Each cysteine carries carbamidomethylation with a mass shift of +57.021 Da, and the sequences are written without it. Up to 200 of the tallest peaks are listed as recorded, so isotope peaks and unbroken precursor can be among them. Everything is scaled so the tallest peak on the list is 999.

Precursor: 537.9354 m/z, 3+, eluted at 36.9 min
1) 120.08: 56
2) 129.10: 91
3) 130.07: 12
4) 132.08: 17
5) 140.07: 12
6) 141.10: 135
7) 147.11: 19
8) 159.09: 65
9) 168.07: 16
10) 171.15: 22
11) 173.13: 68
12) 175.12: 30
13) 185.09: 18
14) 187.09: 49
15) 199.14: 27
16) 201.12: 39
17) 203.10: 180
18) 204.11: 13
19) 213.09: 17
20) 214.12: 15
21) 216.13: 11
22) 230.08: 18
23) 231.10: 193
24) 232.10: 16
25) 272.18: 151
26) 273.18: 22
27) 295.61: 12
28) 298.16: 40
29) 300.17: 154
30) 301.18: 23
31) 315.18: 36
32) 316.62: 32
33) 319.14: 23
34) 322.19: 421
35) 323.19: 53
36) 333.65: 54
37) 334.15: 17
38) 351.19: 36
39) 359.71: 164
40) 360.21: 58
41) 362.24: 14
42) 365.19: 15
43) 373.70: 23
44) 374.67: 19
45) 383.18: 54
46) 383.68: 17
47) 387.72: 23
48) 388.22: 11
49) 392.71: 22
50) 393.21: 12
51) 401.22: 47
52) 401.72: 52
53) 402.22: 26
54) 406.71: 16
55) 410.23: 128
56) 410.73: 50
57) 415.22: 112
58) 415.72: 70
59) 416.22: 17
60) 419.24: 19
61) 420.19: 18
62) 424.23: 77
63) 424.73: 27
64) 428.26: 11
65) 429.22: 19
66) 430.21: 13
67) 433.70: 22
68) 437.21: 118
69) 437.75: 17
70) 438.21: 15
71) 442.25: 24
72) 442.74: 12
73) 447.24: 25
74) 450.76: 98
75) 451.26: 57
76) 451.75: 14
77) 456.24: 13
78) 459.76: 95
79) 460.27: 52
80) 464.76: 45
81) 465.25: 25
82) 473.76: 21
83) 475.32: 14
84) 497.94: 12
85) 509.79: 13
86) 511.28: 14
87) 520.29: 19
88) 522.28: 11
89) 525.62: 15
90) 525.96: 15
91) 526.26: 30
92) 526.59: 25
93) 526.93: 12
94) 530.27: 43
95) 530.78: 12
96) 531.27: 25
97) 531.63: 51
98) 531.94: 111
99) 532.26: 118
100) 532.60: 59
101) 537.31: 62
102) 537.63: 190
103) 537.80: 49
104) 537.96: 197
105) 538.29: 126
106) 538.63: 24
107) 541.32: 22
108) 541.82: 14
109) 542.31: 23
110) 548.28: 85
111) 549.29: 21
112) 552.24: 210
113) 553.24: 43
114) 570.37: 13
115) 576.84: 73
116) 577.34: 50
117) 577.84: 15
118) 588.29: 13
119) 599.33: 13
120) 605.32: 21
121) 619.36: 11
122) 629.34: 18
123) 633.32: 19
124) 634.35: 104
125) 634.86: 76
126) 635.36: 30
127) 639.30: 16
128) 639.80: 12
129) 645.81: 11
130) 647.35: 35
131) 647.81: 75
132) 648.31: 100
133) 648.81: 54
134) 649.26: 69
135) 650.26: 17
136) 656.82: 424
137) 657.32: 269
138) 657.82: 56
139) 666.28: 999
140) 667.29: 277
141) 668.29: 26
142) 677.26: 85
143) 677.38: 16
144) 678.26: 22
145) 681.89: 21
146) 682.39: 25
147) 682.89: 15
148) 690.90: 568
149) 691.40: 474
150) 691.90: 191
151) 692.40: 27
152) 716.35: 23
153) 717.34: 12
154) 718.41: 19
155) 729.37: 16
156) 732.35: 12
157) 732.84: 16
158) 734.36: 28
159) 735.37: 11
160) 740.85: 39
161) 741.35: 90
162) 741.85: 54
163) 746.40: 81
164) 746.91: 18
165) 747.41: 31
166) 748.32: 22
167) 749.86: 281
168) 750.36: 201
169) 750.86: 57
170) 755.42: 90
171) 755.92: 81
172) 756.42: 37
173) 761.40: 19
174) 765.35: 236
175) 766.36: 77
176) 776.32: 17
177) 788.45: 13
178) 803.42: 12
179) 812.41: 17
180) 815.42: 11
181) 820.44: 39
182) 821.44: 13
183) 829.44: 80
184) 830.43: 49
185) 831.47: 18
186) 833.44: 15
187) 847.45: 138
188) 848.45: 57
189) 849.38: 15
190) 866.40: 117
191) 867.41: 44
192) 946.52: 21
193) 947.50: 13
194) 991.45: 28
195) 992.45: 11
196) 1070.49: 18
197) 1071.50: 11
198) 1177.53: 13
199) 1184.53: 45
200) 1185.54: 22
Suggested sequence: LWKNGFTVNDDFR
Estimated confidence: firm, 99%
Theoretical neutral mass: 1610.7841 Da
Bond coverage: 12 of 12
Observed mass: 1610.784 Da
Marked peaks: 175.12 y_1, 322.19 y_2, 437.21 y_3, 552.24 y_4, 666.28 y_5, 333.65 y_5^2+, 765.35 y_6, 383.18 y_6^2+, 866.40 y_7, 433.70 y_7^2+, 1070.49 y_9, 1184.53 y_10, 656.82 y_11^2+, 749.86 y_12^2+, 300.17 b_2, 428.26 b_3, 542.31 b_4, 599.33 b_5, 746.40 b_6, 373.70 b_6^2+, 847.45 b_7, 424.23 b_7^2+, 946.52 b_8, 473.76 b_8^2+, 530.78 b_9^2+, 588.29 b_10^2+, 645.81 b_11^2+, 420.19 y_3-NH3, 649.26 y_5-NH3, 748.32 y_6-NH3, 374.67 y_6-NH3^2+, 849.38 y_7-NH3, 647.81 y_11-H2O^2+, 648.31 y_11-NH3^2+, 740.85 y_12-H2O^2+, 741.35 y_12-NH3^2+, 729.37 b_6-NH3, 365.19 b_6-NH3^2+, 829.44 b_7-H2O, 415.22 b_7-H2O^2+, 464.76 b_8-H2O^2+, 272.18 a_2, 718.41 a_6, 531.94 parent-H2O^3+, 532.26 parent-NH3^3+, 173.13 int TV-CO, 201.12 int TV, 214.12 int VN, 230.08 int ND, 315.18 int WK, 319.14 int NGF, 429.22 int WKN, 447.24 int KNGF, 120.08 imm(F), 159.09 imm(W), 273.18 a_2 M+1, 301.18 b_2 M+1, 323.19 y_2 M+1, 334.15 y_5^2+ M+1, 383.68 y_6^2+ M+1, 415.72 b_7-H2O^2+ M+1, 416.22 b_7-H2O^2+ M+2, 424.73 b_7^2+ M+1, 465.25 b_8-H2O^2+ M+1, 532.60 parent-NH3^3+ M+1, 553.24 y_4 M+1, 648.81 y_11-NH3^2+ M+1, 650.26 y_5-NH3 M+1, 657.32 y_11^2+ M+1, 657.82 y_11^2+ M+2, 667.29 y_5 M+1, 668.29 y_5 M+2, 741.85 y_12-NH3^2+ M+1, 747.41 b_6 M+1, 750.36 y_12^2+ M+1, 750.86 y_12^2+ M+2, 766.36 y_6 M+1, 848.45 b_7 M+1, 867.41 y_7 M+1, 1071.50 y_9 M+1, 1185.54 y_10 M+1

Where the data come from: Recorded for this sample: run type: standard. Fragmentation: HCD. The sample consists of synthetic peptides.